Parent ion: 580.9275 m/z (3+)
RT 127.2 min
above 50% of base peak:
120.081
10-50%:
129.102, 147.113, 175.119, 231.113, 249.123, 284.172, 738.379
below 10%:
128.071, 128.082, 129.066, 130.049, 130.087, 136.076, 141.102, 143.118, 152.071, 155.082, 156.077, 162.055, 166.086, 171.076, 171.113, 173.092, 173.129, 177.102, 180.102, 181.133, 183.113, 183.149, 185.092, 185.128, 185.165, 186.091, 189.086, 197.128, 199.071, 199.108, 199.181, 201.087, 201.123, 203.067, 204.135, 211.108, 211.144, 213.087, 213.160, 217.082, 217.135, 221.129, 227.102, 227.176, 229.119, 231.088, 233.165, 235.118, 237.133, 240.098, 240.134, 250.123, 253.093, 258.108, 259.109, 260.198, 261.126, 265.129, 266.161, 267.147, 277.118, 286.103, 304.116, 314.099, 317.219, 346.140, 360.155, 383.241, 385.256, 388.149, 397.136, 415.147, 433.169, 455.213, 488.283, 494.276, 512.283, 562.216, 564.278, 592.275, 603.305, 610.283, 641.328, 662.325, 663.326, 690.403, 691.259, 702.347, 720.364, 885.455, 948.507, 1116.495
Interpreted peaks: y1 +K 147.113, y2 +H 284.172, y4 +ID 512.283, y5 +E 641.328, y6 +P 738.379, y7 +F 885.455, b2 +EF 277.118, y1-H2O 129.102, y1-NH3 130.087, y2-H2O 266.161, y2-NH3 267.147, y4-H2O 494.276, y6-H2O 720.364, b2-H2O 259.109, b3-H2O 388.149, b6-H2O 691.259, a2 249.123, internal-SDT-H2O 286.103, internal-SDT 304.116, internal-PEID 455.213, internal-PEIDH 592.275, immonium F 120.081
Rank 1: EFESDTFFPEIDHK
Confidence: 0.99
Formula: C80H109N17O27
Calculated monoisotopic mass: 1739.7679 Da
Mass error: -4.1 ppm
Intensity explained: 48%
Bonds covered: 7 of 13
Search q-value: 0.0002
Protein match: Dihydrofolate reductase (DHFR, H0Z9R7)
Location: 142-155
Protein's organism: Taeniopygia guttata
Observed mass: 1739.761 Da
Order not fixed by the main ion series: E1-F2, E3-F7, I11-D12

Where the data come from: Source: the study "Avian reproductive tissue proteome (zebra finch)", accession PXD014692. Source organism: Taeniopygia guttata. The study characterises the germline-restricted chromosome (GRC) of the zebra finch and tests whether GRC-linked gene paralogs are translated. Testes from seven males and ovaries from two females were analysed by gel-fractionated shotgun proteomics, searching for peptides specific to GRC-linked versus autosomal paralogs. The proteins underwent trypsin digestion. The mass spectrometer used was Q Exactive, with HCD as the fragmentation method.